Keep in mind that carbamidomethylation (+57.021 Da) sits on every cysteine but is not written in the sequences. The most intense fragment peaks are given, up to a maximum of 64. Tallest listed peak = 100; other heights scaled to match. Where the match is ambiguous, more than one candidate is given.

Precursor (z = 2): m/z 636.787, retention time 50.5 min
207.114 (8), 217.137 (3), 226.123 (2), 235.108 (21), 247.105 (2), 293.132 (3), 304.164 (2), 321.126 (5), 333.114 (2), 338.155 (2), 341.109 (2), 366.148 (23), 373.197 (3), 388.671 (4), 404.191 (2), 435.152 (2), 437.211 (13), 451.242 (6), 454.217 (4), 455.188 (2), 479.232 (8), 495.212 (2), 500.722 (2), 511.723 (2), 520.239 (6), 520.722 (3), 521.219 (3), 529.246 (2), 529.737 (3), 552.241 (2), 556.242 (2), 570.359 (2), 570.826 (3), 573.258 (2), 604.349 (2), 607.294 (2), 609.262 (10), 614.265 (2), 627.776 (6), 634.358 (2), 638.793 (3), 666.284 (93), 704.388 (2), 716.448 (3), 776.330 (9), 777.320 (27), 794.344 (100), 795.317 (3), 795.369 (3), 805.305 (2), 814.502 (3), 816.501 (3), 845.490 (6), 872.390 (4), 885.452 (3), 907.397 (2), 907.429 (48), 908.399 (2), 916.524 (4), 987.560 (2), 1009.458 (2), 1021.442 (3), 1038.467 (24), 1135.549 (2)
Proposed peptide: SFMIQGGDFDR [high, 99%]
Mods: none; Chemical formula: C55H81N15O18S; Theoretical neutral mass: 1271.5605 Da; Cleavages seen: 7 of 10; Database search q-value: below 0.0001; Order taken from the database: S1-F2, F9-R11
Identified fragments:
ion	m/z
y3+	437.211
y4+	552.241
y5+	609.262
y6+	666.284
y7+	794.344
y8+	907.429
y8++	454.217
y9+	1038.467
b2+	235.108
b3+	366.148
b4+	479.232
b5+	607.294
y7-H2O+	776.330
y7-NH3+	777.320
y7-H2O++	388.671
y9-NH3+	1021.442
a2+	207.114
a3+	338.155
precursor-H2O++	627.776
internal GDFD	435.152

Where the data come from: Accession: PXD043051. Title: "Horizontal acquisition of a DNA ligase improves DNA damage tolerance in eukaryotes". Material from Adineta vaga was analysed. Sample details: material: whole animal soluble protein extract. Digestion: trypsin. The instrument in this experiment was timsTOF Pro.